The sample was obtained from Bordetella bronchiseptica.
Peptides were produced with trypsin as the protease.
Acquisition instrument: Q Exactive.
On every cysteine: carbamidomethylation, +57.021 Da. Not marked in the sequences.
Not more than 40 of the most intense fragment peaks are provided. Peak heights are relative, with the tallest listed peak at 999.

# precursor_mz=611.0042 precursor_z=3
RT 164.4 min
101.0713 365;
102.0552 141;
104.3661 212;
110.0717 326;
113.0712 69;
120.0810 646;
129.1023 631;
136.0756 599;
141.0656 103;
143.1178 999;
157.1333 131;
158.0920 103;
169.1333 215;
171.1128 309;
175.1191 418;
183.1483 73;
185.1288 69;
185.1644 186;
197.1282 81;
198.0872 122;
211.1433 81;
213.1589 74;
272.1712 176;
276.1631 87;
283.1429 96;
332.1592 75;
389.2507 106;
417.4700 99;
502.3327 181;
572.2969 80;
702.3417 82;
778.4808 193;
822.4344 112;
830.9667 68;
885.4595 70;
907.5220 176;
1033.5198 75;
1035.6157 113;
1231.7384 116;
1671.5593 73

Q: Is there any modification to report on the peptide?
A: The answer is no.

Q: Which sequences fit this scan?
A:
1. AVQGDEPVKEYLLLTR	almost certain

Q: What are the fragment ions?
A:
101.0713	immonium Q
102.0552	immonium E
136.0756	immonium Y
143.1178	a2
158.0920	y1-NH3
169.1333	internal PV-CO
171.1128	b2
175.1191	y1
197.1282	internal PV
276.1631	y2
389.2507	y3
502.3327	y4
778.4808	y6
822.4344	y14-NH3²⁺
907.5220	y7
1035.6157	y8
1231.7384	y10

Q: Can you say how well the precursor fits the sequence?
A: Computed m/z 611.0035, giving +1.1 ppm error.